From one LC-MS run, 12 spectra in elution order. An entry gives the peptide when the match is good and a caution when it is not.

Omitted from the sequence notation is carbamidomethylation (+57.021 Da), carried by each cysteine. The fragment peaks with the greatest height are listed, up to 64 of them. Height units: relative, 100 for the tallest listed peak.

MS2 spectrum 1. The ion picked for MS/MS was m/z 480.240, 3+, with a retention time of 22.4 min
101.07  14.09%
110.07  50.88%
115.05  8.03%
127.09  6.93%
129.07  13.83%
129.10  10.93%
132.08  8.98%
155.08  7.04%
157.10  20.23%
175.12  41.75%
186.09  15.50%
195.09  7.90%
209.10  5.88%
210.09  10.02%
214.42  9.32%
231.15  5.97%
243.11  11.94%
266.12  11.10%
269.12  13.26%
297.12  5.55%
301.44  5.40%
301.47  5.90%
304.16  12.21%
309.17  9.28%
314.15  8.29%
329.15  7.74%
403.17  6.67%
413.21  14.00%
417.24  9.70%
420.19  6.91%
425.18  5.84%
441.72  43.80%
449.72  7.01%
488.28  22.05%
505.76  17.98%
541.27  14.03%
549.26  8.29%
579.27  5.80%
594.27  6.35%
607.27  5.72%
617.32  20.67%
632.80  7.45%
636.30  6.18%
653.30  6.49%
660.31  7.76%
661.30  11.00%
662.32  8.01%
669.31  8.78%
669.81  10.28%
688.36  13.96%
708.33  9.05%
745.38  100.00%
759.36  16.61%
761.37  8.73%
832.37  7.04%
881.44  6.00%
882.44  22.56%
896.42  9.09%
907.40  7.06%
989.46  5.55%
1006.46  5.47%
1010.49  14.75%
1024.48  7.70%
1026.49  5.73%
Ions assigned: none made
Best match: no reliable match

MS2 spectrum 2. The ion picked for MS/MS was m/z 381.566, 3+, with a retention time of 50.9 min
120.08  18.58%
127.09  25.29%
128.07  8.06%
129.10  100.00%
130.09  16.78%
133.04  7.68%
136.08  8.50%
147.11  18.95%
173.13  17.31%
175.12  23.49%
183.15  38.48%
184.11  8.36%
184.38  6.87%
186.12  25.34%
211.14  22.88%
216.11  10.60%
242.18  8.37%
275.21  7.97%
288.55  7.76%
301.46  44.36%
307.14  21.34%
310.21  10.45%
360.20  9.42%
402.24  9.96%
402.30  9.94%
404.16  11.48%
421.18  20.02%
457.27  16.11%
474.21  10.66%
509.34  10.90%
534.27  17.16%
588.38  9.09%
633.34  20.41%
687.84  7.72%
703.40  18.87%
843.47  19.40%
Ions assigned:
ion	m/z
y1-H2O+	129.10
y1-NH3+	130.09
Imm-C(cam)	133.04
y1+	147.11
y2+	307.14
internal PLV	310.21
y3-NH3+	404.16
y3+	421.18
b5+	509.34
y4+	534.27
y5+	633.34
y7+	843.47
Best match: IGKPLVLNCK as its M+1 isotope
Probability correct: 99%
Mods: only the fixed ones
Calculated monoisotopic mass: 1140.6689 Da

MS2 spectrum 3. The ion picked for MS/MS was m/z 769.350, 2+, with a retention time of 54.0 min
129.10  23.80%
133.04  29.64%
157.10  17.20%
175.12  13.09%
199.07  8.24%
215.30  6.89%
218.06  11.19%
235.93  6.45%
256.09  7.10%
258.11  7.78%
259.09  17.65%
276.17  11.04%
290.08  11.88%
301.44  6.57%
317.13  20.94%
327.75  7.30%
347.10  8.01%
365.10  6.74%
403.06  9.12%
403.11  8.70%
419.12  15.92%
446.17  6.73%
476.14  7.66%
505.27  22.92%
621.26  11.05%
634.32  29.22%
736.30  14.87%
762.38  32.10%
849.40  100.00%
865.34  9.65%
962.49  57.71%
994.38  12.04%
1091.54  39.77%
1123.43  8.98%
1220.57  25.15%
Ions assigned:
ion	m/z
a2+	129.10
Imm-C(cam)	133.04
b2+	157.10
y1+	175.12
internal GC	218.06
internal QE	258.11
internal EE	259.09
y2+	276.17
internal CE	290.08
b3+	317.13
internal GCE	347.10
internal CEE	419.12
b4+	446.17
internal GCEE	476.14
y4+	505.27
y5+	634.32
y6+	762.38
y7+	849.40
y8+	962.49
y9+	1091.54
y10+	1220.57
Best match: VGCEELSQETQTR as its M+1 isotope
Probability correct: 99%
Mods: only the fixed ones
Calculated monoisotopic mass: 1535.6886 Da

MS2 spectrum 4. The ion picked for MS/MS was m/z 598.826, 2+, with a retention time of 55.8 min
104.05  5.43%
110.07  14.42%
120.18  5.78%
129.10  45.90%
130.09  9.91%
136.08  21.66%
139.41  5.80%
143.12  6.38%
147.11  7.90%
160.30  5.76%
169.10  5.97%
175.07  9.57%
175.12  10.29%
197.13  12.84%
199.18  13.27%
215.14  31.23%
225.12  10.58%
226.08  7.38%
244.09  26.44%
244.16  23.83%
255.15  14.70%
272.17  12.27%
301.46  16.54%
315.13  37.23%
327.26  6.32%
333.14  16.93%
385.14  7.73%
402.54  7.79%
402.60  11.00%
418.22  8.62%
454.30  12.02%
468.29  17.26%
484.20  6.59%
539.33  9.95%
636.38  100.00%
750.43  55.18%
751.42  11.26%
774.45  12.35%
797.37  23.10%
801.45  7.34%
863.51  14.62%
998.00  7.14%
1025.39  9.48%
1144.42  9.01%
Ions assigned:
ion	m/z
internal PA	169.10
b2+	175.07
y1+	175.12
internal PV	197.13
b3-H2O+	244.09
y2-NH3+	255.15
y2+	272.17
b4-H2O+	315.13
b4+	333.14
y4+	468.29
y5+	539.33
y6+	636.38
y7+	750.43
y8+	863.51
Best match: SSSAINPAPVPR as its M+1 isotope
Probability correct: 99%
Mods: none
Calculated monoisotopic mass: 1194.6357 Da
Species: Sus scrofa

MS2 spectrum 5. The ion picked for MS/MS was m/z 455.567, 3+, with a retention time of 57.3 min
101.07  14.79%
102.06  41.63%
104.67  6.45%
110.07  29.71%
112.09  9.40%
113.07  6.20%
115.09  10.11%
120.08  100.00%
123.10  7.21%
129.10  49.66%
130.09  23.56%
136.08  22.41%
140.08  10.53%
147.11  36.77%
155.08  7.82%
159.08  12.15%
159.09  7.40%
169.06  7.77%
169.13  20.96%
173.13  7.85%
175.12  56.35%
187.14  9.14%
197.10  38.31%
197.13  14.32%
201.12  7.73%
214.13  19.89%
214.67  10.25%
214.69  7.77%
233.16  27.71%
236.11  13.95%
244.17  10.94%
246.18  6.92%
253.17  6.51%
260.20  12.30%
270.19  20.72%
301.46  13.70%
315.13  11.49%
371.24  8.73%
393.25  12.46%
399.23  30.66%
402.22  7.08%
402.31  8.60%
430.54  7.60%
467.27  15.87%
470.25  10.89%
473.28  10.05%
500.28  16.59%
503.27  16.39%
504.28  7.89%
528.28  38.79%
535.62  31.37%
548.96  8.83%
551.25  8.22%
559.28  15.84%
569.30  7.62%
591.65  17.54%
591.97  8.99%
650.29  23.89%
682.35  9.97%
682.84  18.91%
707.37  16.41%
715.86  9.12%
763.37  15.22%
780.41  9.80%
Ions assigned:
ion	m/z
Imm-Q	101.07
Imm-E	102.06
Imm-R-NH3	112.09
Imm-F	120.08
y1-H2O+	129.10
y1-NH3+	130.09
y1+	147.11
y3++	197.13
y2+	246.18
b2-NH3+	253.17
b2+	270.19
internal GEQ	315.13
a3+	371.24
y3+	393.25
b3+	399.23
a4+	500.28
y4-NH3+	504.28
b4+	528.28
b9-NH3++	551.25
prec++	682.35
y6+	707.37
Best match: RLEEEGEQFVK as its M+1 isotope
Probability correct: 99%
Mods: none
Calculated monoisotopic mass: 1362.6779 Da

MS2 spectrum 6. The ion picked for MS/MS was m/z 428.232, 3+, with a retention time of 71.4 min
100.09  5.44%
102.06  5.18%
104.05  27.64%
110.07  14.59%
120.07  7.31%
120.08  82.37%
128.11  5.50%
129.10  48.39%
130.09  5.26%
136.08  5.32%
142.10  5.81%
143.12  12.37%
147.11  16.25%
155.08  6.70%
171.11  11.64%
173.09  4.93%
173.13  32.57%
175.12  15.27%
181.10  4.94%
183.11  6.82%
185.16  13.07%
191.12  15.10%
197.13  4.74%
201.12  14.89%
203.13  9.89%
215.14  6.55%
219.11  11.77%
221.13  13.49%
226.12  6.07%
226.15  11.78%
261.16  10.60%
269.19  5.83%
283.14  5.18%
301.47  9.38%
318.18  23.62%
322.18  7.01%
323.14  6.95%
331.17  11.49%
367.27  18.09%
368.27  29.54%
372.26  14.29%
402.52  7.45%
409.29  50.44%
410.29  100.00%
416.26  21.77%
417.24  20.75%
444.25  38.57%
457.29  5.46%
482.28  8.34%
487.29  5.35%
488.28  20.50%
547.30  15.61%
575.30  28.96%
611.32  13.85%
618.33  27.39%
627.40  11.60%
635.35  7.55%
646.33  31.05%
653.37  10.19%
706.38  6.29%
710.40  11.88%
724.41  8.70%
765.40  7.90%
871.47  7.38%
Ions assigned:
ion	m/z
Imm-M	104.05
Imm-F	120.08
y1-H2O+	129.10
y1-NH3+	130.09
y1+	147.11
y2+	261.16
y3+	318.18
b3+	331.17
a4+	416.26
y4+	417.24
b4+	444.25
y5+	488.28
a5+	547.30
b5+	575.30
a6+	618.33
y6+	635.35
b6+	646.33
y7+	706.38
Best match: RSSIMAFAVGNK as its M+2 isotope
Probability correct: 99%
Mods: none
Calculated monoisotopic mass: 1279.6707 Da

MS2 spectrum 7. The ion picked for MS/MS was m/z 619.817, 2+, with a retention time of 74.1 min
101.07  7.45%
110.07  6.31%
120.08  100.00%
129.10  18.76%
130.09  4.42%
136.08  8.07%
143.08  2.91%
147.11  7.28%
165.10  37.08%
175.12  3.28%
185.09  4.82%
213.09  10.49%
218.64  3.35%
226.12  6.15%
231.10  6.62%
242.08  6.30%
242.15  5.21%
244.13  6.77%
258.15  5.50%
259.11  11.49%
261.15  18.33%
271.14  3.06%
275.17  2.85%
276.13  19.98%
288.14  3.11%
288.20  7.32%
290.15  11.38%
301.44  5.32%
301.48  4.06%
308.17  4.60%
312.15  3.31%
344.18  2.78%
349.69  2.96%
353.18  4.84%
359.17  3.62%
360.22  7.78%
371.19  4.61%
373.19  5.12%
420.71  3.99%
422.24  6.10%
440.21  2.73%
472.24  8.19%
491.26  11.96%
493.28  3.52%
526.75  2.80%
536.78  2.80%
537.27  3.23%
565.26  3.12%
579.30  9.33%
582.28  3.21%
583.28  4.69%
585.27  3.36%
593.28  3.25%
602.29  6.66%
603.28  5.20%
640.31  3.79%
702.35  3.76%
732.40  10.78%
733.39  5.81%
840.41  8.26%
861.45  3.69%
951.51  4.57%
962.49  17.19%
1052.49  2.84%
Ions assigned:
ion	m/z
Imm-Q	101.07
Imm-F	120.08
y1-H2O+	129.10
y1-NH3+	130.09
y1+	147.11
internal TE-H2O	213.09
internal TE	231.10
internal IQ	242.15
y2-NH3+	244.13
b2-NH3+	259.11
y2+	261.15
b2+	276.13
internal TEI	344.18
internal EIQ-H2O	353.18
b3-H2O+	359.17
y3+	360.22
internal EIQ	371.19
internal IQM	373.19
internal QTEI	472.24
y4+	491.26
y9-H2O++	536.78
y9-NH3++	537.27
y5-NH3+	602.29
y6+	732.40
y7+	861.45
y8+	962.49
Best match: FQTEIQMVNK as its M+1 isotope
Probability correct: 99%
Mods: none
Calculated monoisotopic mass: 1236.6173 Da

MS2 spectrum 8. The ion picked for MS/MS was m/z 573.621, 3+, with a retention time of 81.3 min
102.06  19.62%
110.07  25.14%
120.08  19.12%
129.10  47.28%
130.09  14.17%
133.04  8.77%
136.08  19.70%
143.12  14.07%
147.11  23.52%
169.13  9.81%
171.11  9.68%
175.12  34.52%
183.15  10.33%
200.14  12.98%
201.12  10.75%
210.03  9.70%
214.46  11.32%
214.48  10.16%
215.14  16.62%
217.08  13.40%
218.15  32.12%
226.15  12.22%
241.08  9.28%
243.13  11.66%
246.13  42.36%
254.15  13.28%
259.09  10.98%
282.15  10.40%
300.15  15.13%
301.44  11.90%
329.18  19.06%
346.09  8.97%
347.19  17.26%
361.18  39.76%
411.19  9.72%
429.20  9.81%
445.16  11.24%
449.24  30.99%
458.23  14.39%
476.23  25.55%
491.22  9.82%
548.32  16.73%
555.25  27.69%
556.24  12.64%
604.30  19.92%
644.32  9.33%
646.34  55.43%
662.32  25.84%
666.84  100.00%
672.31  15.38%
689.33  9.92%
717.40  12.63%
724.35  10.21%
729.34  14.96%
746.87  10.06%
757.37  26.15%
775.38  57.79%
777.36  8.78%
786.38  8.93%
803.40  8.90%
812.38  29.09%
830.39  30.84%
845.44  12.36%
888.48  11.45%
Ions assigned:
ion	m/z
Imm-E	102.06
y1-H2O+	129.10
y1-NH3+	130.09
y1+	147.11
y2-H2O+	200.14
y2-NH3+	201.12
y2+	218.15
internal IEG-H2O	282.15
internal IEG	300.15
y3-H2O+	329.18
internal DDD	346.09
y3+	347.19
internal EGLE	429.20
internal VDDD	445.16
b4+	458.23
y4+	476.23
b5-H2O+	555.25
a6+	644.32
y6+	646.34
b6+	672.31
b7+	729.34
y7-H2O+	757.37
y7+	775.38
b15-H2O++	777.36
b15++	786.38
b8-H2O+	812.38
b8+	830.39
y8+	888.48
Best match: KVDDDVGTIEGLEEAK as its M+1 isotope
Probability correct: 99%
Mods: none
Calculated monoisotopic mass: 1716.8418 Da

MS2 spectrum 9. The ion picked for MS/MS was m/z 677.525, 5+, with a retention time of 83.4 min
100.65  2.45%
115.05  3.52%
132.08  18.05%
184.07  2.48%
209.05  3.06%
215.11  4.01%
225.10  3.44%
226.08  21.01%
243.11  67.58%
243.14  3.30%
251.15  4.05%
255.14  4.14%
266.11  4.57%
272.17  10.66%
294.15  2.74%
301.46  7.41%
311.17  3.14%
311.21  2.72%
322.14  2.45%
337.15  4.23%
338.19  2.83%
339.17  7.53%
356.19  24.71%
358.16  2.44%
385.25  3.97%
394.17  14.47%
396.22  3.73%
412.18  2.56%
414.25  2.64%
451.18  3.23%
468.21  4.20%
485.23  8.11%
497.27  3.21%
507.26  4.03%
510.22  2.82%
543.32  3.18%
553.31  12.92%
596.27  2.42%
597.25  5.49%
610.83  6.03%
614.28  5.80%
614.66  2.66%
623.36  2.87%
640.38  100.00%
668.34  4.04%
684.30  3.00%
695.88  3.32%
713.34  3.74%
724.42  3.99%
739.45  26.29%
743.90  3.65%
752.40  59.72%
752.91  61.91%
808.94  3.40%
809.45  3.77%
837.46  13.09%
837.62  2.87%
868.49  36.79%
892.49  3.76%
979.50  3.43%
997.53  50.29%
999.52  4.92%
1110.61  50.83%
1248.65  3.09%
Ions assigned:
ion	m/z
a2+	215.11
b2-H2O+	225.10
b2-NH3+	226.08
b2+	243.11
y2-NH3+	255.14
y2+	272.17
b4-NH3+	468.21
b4+	485.23
y5+	543.32
Best match: NQEIPHKGAFCDLVWSDPEDVDTWAISPR as its M+1 isotope
Probability correct: 30%
Other possibilities: NQIEPHKGAFCDLVWSDPEDVDTWAISPR as its M+1 isotope, probability 20%

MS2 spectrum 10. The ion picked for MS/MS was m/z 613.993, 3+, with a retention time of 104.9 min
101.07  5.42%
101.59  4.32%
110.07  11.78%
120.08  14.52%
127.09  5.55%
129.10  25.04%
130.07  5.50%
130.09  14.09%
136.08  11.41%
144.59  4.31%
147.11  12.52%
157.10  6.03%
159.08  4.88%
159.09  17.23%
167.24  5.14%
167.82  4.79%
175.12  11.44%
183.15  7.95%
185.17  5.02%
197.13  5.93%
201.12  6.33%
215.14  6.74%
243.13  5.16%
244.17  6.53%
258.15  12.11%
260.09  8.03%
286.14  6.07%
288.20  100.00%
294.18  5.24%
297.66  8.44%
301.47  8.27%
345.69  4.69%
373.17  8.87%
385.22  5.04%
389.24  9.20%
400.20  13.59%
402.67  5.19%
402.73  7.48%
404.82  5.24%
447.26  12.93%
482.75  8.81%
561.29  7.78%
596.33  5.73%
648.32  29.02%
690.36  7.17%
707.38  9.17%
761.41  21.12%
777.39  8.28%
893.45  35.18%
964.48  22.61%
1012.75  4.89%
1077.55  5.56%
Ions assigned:
ion	m/z
y1-H2O+	129.10
y1-NH3+	130.09
y1+	147.11
y2-H2O+	258.15
internal SGD	260.09
internal GDL	286.14
b5++	297.66
internal LSGD	373.17
y3+	389.24
b3+	400.20
b9++	482.75
y5+	561.29
y6+	648.32
b6-NH3+	690.36
b6+	707.38
y7+	761.41
b8+	893.45
b9+	964.48
b10+	1077.55
Best match: ERNPPLADALLSGDLEK as its M+2 isotope
Probability correct: 99%
Mods: none
Calculated monoisotopic mass: 1836.9581 Da

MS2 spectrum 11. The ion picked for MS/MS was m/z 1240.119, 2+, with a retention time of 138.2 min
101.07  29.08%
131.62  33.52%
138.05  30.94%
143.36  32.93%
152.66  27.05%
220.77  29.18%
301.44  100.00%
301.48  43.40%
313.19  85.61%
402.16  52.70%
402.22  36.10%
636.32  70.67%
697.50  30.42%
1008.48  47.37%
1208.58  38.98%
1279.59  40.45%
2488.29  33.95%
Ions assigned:
ion	m/z
Imm-Q	101.07
b3+	313.19
y5+	636.32
y9+	1008.48
y11+	1208.58
Best match: AIQMTQSPASLAASLGDTVSITCR as its M+1 isotope
Probability correct: 60%

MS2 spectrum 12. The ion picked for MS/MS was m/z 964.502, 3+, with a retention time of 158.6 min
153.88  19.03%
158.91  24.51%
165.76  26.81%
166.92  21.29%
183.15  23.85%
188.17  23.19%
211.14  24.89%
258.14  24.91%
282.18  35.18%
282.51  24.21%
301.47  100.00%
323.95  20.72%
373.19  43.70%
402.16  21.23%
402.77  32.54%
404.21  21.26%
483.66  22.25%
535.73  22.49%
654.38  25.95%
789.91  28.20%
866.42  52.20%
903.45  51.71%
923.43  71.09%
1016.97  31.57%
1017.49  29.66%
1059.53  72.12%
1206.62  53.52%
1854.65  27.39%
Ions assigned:
ion	m/z
y2-H2O+	258.14
internal APL	282.18
internal PFQ	373.19
y3+	404.21
y14++	789.91
y8+	903.45
y10+	1059.53
y11+	1206.62
Best match: FGLSSGLSNPAPLAPFQFGVSNLGQQEK as its M+1 isotope
Probability correct: 55%

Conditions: Species: Sus scrofa domesticus. The proteins underwent trypsin digestion. Instrument and fragmentation method: Q Exactive HF, HCD.